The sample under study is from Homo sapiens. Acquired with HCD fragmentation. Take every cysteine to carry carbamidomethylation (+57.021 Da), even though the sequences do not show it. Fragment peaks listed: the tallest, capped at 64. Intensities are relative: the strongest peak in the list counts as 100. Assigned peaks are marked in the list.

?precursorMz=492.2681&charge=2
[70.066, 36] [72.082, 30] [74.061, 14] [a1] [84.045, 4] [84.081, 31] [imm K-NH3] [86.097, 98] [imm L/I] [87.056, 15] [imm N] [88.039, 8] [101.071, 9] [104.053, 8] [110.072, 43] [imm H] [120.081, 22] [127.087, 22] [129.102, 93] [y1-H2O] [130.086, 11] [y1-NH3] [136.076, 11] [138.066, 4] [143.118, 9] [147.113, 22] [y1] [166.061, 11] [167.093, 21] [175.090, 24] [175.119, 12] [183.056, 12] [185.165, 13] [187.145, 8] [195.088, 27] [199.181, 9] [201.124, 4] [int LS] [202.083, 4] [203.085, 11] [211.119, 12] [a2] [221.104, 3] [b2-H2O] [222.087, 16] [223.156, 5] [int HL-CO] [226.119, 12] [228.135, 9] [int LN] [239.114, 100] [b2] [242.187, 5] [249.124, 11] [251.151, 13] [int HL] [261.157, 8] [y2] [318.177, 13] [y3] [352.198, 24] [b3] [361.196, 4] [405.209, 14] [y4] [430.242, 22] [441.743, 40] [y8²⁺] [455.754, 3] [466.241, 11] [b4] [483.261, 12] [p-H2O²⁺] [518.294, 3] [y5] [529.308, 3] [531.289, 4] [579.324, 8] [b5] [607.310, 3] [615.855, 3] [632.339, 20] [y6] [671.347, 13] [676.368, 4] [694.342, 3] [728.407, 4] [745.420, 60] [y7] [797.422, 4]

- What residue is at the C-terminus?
  Lysine, i.e. K.

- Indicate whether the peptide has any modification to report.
  No reportable modification.

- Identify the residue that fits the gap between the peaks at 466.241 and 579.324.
  The gap is 113.083, which matches leucine or isoleucine (L/I), residue mass 113.084.

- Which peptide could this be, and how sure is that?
  #1 THLNLSGNK: 99%

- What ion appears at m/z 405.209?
  It is y4 at m/z 405.209: the last 4 residues (SGNK), charge 1+.

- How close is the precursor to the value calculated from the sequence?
  Taking 492.2671 as the calculated m/z, the error equals +2.1 ppm.

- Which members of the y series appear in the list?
  y1, y2, y3, y4, y5, y6, y7 and y8.